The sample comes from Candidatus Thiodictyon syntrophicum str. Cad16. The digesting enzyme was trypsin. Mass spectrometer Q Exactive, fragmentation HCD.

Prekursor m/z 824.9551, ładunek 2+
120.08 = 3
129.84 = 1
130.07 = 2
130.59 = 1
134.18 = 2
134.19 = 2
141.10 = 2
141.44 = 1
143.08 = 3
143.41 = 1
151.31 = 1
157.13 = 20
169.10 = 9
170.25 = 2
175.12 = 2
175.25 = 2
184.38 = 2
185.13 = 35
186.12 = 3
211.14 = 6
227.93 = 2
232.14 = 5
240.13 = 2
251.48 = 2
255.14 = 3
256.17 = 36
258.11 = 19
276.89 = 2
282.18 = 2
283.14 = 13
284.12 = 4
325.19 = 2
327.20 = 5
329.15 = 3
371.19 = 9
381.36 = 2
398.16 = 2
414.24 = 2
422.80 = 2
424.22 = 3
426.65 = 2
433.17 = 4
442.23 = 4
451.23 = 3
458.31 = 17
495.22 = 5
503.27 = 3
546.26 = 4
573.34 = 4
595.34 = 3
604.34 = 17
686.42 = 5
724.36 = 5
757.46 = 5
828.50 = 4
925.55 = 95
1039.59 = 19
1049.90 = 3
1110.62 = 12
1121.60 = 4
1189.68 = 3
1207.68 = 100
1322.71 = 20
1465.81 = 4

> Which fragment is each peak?
175.12: y(1)+ +R, 232.14: y(2)+ +G, 458.31: y(4)+ +LL, 573.34: y(5)+ +D, 686.42: y(6)+ +L, 757.46: y(7)+ +A, 828.50: y(8)+ +A, 925.55: y(9)+ +P, 1039.59: y(10)+ +N, 1110.62: y(11)+ +A, 1207.68: y(12)+ +P, 604.34: y(12)++, 1322.71: y(13)+ +D, 185.13: b(2)+ +AL, 256.17: b(3)+ +A, 327.20: b(4)+ +A, 442.23: b(5)+ +D, 724.36: b(8)+ +PAN, 1189.68: y(12)-H2O+, 595.34: y(12)-H2O++, 424.22: b(5)-H2O+, 157.13: a(2)+, 414.24: a(5)+, 141.10: int. PA-CO, 143.08: int. AA, 169.10: int. PA, 240.13: int. PAA, 258.11: int. AAD, 283.14: int. PAN, 284.12: int. ADP, 371.19: int. LAAD, 398.16: int. DPAN, 451.23: int. PANPA

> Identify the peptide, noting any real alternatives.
{"ALAADPANPAALDLLGR": 0.99}

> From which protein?
Uncharacterized protein (THSYN_08175, A0A2K8U5Q7), residues 365 to 381.